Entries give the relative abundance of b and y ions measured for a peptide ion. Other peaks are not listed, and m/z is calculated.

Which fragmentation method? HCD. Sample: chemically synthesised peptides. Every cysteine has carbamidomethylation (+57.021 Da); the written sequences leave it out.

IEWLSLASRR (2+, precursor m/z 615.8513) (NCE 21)
175.119 = 286 [y1], 243.134 = 76 [b2],
429.213 = 75 [b3], 489.289 = 57 [y4],
494.788 = 999 [y8^2+], 542.297 = 83 [b4],
689.405 = 69 [y6], 813.451 = 99 [b7],
1056.584 = 145 [b9]

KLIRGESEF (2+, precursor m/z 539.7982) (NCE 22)
166.086 = 311 [y1], 242.186 = 77 [b2],
295.129 = 37 [y2], 349.221 = 14 [b6^2+],
355.270 = 23 [b3], 382.161 = 59 [y3],
392.737 = 26 [b7^2+], 457.259 = 999 [b8^2+],
475.751 = 8 [y8^2+], 511.371 = 44 [b4],
568.225 = 15 [y5], 697.436 = 88 [b6],
724.326 = 54 [y6], 784.468 = 63 [b7],
837.410 = 256 [y7], 913.510 = 202 [b8],
950.494 = 332 [y8]

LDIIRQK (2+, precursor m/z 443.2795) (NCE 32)
147.113 = 71 [y1], 229.118 = 316 [b2],
275.171 = 18 [y2], 329.224 = 408 [y5^2+],
342.202 = 73 [b3], 386.737 = 224 [y6^2+],
431.272 = 256 [y3], 544.357 = 639 [y4],
611.388 = 43 [b5], 657.441 = 799 [y5],
739.446 = 31 [b6], 772.468 = 999 [y6]

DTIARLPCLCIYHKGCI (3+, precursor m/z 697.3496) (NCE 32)
132.102 = 340 [y1], 217.082 = 527 [b2],
292.133 = 136 [y2], 307.658 = 151 [y5^2+],
330.166 = 142 [b3], 389.189 = 136 [y6^2+],
445.731 = 328 [y7^2+], 464.239 = 260 [b8^2+],
477.249 = 719 [y4], 557.304 = 344 [b5],
600.797 = 160 [b10^2+], 614.308 = 770 [y5],
670.388 = 438 [b6], 767.372 = 162 [y12^2+],
777.371 = 999 [y6], 871.447 = 191 [b14^2+],
880.941 = 899 [y14^2+], 890.455 = 449 [y7],
899.958 = 155 [b15^2+], 927.472 = 654 [b8],
937.484 = 636 [y15^2+], 1040.556 = 400 [b9],
1050.486 = 615 [y8], 1200.586 = 187 [b10]